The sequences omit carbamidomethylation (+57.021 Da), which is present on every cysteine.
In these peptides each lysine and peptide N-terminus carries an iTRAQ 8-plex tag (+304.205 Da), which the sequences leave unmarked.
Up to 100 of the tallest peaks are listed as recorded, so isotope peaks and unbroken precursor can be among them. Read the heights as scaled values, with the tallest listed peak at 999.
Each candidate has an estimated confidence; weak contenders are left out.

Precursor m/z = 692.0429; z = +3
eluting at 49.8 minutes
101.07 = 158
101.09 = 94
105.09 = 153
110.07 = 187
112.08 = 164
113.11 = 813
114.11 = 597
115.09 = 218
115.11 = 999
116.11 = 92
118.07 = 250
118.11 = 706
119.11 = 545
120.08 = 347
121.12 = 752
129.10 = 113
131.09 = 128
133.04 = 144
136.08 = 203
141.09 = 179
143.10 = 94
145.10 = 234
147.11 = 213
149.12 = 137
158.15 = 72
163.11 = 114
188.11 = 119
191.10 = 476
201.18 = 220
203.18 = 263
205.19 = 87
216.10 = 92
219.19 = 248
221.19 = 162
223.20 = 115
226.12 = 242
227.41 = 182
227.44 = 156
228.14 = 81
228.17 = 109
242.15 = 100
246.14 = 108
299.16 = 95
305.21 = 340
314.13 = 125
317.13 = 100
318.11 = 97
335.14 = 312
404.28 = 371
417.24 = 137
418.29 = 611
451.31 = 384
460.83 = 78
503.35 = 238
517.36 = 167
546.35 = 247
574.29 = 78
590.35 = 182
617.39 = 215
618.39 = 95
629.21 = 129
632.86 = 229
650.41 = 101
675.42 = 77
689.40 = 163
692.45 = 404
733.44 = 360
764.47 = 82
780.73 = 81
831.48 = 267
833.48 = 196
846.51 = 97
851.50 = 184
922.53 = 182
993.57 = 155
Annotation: 451.31 = y1 | 418.29 = b1 | 546.35 = b2 | 617.39 = b3 | 764.47 = b4 | 851.50 = b5 | 922.53 = b6 | 993.57 = b7 | 833.48 = b5-H2O | 101.07 = Q immonium | 133.04 = C(cam) immonium | 305.21 = cleaved tag | 113.11 = reporter | 114.11 = reporter | 115.11 = reporter | 116.11 = reporter | 118.11 = reporter | 119.11 = reporter | 121.12 = reporter | 618.39 = b3 isotope
Candidate sequences:
1. LQAFSAAIENCNK, probability 99%
Modified residues: only the fixed ones
Formula: C76[13C]14H148N24[15N]2O27S
Cleavages seen: 8 of 12
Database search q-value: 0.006
Precursor neutral mass: 2073.107 Da
Residues the ladder does not order: I8-N12

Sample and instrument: The biological source of the sample is Capra hircus. The sample: strain: Anhui white goat; material: ovary; itraq mix: prepubertal and pubertal ovaries. Proteins were digested with trypsin. Note that the instrument was Q Exactive HF.